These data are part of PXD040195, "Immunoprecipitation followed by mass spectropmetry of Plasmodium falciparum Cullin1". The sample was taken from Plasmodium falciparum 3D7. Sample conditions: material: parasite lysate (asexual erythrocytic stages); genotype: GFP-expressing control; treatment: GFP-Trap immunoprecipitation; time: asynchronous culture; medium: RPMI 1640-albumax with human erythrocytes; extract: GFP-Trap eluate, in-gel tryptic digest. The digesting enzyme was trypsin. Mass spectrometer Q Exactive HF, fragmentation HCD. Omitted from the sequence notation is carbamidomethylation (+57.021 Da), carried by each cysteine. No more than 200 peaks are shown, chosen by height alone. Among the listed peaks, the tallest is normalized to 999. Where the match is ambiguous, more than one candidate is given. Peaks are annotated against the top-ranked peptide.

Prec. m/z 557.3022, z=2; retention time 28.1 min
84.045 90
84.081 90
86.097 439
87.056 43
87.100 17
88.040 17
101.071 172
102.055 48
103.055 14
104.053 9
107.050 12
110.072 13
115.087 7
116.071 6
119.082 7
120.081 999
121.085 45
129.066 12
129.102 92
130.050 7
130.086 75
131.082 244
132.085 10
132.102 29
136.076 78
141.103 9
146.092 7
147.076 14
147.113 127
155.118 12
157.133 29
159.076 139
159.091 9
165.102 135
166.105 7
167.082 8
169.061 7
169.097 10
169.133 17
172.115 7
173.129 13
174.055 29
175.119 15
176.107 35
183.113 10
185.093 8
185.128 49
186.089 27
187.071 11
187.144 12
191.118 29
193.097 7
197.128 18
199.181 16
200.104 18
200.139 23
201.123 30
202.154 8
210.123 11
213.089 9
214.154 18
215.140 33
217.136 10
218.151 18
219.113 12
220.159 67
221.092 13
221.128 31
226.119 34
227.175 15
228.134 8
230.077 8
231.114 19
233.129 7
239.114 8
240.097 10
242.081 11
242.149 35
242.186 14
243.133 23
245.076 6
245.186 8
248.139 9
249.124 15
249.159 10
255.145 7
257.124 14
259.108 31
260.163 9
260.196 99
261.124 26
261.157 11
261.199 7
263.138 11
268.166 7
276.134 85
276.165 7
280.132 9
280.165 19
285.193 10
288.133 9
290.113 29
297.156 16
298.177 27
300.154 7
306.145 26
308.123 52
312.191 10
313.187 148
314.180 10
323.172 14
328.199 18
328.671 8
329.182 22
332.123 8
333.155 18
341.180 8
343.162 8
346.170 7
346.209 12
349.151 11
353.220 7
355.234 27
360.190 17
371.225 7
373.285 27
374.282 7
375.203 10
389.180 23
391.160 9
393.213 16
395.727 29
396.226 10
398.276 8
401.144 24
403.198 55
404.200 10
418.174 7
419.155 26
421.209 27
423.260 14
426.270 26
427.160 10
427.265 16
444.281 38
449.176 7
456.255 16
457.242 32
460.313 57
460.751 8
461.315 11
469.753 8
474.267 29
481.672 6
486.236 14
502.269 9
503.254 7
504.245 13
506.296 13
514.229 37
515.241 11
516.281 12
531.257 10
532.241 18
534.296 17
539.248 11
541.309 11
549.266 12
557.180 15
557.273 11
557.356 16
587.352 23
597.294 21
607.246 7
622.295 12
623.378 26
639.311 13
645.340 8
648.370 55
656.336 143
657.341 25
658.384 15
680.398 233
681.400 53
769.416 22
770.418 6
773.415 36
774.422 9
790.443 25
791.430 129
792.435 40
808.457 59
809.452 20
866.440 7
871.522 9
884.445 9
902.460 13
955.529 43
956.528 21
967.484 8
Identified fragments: y1 (147.113); y2 (260.196); y3 (373.285); y4 (460.313); y5 (623.378); y5 2+ (312.191); y6 (680.398); y7 (808.457); y8 (955.529); b2 (159.076); b3 (306.145); b9 (967.484); y1-H2O (129.102); y1-NH3 (130.086); y2-H2O (242.186); y7-H2O (790.443); y7-NH3 (791.430); y7-H2O 2+ (395.727); y8-NH3 2+ (469.753); b3-H2O (288.133); a2 (131.082); int SL-CO (173.129); int SL-H2O (183.113); int QG (186.089); int AF-CO (191.118); int GY-CO (193.097); int LL-CO (199.181); int SL (201.123); int AF (219.113); int GY (221.092); int LL (227.175); int FQ-CO (248.139); int FQ (276.134); int GYS-H2O (290.113); int GYS (308.123); int FQG (333.155); int QGY (349.151); int GYSL (421.209); immonium Q-NH3 (84.045); immonium K-NH3 (84.081); immonium L/I (86.097); immonium Q (101.071); immonium F (120.081); immonium Y (136.076); immonium L/I iso1 (87.100); immonium F iso1 (121.085); a2 iso1 (132.085); y2 iso1 (261.199); y7-H2O 2+ iso1 (396.226); y4 iso1 (461.315); y6 iso1 (681.400); y7-NH3 iso1 (792.435); y8 iso1 (956.528)
Proposed sequence: SAFQGYSLLK - near certain
Calculated monoisotopic mass: 1112.5866 Da | Error: +2.9 ppm | Explained intensity: 59% | Protein match: V-type proton ATPase subunit D, putative (PF3D7_1341900, Q8IDS0) | Organism: Plasmodium falciparum | Observed mass: 1112.590 Da | Stretches of unproven order: S1-A2